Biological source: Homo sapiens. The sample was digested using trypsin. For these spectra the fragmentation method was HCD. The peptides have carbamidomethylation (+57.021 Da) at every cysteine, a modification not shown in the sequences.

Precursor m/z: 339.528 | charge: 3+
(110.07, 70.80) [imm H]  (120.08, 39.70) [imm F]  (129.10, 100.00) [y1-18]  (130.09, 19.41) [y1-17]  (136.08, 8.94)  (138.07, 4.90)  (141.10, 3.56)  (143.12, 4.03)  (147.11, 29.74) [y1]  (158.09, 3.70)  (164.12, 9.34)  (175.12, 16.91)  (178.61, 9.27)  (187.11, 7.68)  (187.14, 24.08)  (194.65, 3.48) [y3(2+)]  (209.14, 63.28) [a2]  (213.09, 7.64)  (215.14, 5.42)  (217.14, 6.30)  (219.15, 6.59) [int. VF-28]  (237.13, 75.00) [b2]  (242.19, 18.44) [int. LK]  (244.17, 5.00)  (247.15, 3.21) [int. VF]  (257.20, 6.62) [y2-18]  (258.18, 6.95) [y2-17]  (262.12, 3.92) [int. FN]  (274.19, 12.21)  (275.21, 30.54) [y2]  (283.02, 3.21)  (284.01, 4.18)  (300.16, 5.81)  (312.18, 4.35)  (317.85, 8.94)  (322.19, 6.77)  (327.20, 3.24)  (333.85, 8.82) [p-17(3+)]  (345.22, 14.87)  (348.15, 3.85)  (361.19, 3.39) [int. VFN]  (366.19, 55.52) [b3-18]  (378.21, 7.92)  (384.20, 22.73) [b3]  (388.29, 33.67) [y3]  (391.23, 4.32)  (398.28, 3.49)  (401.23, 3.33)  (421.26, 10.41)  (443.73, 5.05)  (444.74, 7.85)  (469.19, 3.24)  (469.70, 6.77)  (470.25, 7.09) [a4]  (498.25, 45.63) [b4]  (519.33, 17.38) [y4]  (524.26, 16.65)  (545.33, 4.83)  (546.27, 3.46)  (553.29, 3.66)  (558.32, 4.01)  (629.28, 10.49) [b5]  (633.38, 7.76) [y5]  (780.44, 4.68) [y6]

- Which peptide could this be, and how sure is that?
  1. HVFNMLKK (prob. 0.99)

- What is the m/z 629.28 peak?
  m/z 629.28 = b5; the first 5 residues (HVFNM), charge 1+.

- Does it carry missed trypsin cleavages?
  1 (after K7).